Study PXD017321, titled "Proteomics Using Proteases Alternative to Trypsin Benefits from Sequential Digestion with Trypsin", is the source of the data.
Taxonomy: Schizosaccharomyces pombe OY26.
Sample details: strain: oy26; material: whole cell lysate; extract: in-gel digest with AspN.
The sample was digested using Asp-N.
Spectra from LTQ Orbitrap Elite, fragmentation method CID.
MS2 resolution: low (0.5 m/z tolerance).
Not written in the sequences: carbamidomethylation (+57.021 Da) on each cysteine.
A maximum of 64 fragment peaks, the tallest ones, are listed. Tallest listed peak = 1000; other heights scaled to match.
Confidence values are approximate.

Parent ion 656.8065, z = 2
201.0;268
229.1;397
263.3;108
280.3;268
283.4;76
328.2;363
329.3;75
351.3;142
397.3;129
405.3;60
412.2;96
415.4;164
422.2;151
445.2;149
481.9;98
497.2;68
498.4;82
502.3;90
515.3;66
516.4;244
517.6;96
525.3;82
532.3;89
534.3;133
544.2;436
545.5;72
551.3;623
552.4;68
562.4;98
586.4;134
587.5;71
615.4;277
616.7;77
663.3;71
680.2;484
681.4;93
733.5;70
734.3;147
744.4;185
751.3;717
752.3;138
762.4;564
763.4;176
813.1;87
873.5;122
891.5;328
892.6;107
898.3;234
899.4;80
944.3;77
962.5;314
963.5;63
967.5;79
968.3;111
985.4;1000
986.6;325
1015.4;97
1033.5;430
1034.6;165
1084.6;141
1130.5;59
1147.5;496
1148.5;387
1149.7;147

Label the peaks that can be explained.
280.3 -> y2 +NF | 351.3 -> y3 +A | 422.2 -> y4 +A | 551.3 -> y5 +E | 680.2 -> y6 +E | 751.3 -> y7 +A | 898.3 -> y8 +F | 985.4 -> y9 +S | 1084.6 -> y10 +V | 229.1 -> b2 +DL | 328.2 -> b3 +V | 562.4 -> b5 +SF | 762.4 -> b7 +AE | 891.5 -> b8 +E | 962.5 -> b9 +A | 1033.5 -> b10 +A | 1147.5 -> b11 +N | 405.3 -> y4-NH3 | 663.3 -> y6-NH3 | 733.5 -> y7-H2O | 734.3 -> y7-NH3 | 967.5 -> y9-H2O | 397.3 -> b4-H2O | 544.2 -> b5-H2O | 615.4 -> b6-H2O | 744.4 -> b7-H2O | 944.3 -> b9-H2O | 1015.4 -> b10-H2O | 1130.5 -> b11-NH3 | 201.0 -> a2 | 534.3 -> a5 or y5-NH3 | 552.4 -> y5 M+1 | 681.4 -> y6 M+1 | 752.3 -> y7 M+1 | 763.4 -> b7 M+1 | 892.6 -> b8 M+1 | 899.4 -> y8 M+1 | 963.5 -> b9 M+1 | 1034.6 -> b10 M+1 | 1148.5 -> b11 M+1

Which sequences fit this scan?
#1 DLVSFAEEAANF, 99%